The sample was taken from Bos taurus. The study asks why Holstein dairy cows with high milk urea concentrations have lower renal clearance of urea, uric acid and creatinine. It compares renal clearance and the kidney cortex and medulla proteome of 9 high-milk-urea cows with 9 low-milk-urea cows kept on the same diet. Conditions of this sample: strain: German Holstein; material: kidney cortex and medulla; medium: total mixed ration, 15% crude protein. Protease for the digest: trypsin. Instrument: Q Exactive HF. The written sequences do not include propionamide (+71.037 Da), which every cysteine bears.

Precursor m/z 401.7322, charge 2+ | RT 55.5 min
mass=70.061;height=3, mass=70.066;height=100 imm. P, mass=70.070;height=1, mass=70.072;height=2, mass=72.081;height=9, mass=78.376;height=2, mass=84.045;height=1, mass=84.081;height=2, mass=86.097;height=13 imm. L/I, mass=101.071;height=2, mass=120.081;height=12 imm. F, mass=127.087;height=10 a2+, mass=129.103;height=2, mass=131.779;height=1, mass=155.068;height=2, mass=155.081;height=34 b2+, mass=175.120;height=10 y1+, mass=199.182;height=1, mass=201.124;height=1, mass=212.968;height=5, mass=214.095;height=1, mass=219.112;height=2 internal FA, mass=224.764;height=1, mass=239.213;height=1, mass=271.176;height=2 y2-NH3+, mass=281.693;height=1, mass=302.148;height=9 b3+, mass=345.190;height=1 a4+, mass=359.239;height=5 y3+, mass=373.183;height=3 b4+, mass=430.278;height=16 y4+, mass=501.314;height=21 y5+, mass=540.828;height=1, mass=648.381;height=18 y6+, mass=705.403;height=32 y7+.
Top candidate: PGFAAALR (confidence 99%)
Calculated mass: 801.4497 Da; Mass error: +0.2 ppm; Protein match: Phosphopantothenate--cysteine ligase (PPCS, A0A3S5ZP75); Protein's organism: Bos taurus; Measured neutral mass: 801.450 Da; Cleavage: one end was not made by the enzyme